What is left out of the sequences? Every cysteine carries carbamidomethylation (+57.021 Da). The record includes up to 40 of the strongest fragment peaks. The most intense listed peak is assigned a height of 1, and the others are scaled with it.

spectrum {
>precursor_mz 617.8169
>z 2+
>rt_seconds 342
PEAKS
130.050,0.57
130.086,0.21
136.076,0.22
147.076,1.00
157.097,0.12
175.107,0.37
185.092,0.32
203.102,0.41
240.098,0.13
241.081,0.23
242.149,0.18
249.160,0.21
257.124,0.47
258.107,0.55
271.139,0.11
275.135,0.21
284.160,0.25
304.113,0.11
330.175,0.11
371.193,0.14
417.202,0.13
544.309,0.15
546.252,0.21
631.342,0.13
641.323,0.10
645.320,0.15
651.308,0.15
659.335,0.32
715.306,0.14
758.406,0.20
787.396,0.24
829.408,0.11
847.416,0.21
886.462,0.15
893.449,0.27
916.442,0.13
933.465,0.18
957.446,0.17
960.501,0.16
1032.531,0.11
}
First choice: TTVK(gg)SSELQQ - 99%
Theoretical neutral mass: 1233.6201 Da
Mass error: -0.7 ppm
Intensity explained: 66%
Protein: Solute carrier organic anion transporter family member 2B1 (Slco2b1, Q8BXB6)
Protein positions: 673-682
Protein's organism: Mus musculus
Precursor neutral mass: 1233.619 Da
Peptide ends: one end was not made by the enzyme
Stretches of unproven order: S6-E7
Assigned peaks: 147.076 y(1); 275.135 y(2); 933.465 y(7); 1032.531 y(8); 203.102 b(2); 544.309 b(4); 631.342 b(5); 847.416 b(7); 960.501 b(8); 130.050 y(1)-NH3; 257.124 y(2)-H2O; 258.107 y(2)-NH3; 371.193 y(3)-NH3; 916.442 y(7)-NH3; 185.092 b(2)-H2O; 284.160 b(3)-H2O; 829.408 b(7)-H2O; 175.107 a(2); 242.149 int(LQ); 304.113 int(SSE); 330.175 int(K(gg)S); 417.202 int(SSEL); 546.252 int(K(gg)SSE)

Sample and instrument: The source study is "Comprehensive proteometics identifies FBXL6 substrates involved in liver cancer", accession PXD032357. Species sampled: Mus musculus. The study asks how FBXL6 overexpression in hepatocytes drives hepatocellular carcinoma by profiling ubiquitinated proteins. Liver tissues were compared: normal liver, tumour-adjacent tissue and HCC tumours from Fbxl6 LSL;Alb-Cre and Alb-Cre mice, with two replicates per tissue group. Proteolytic enzyme: trypsin. Peptides were fragmented with HCD and the spectra were recorded on Orbitrap Fusion.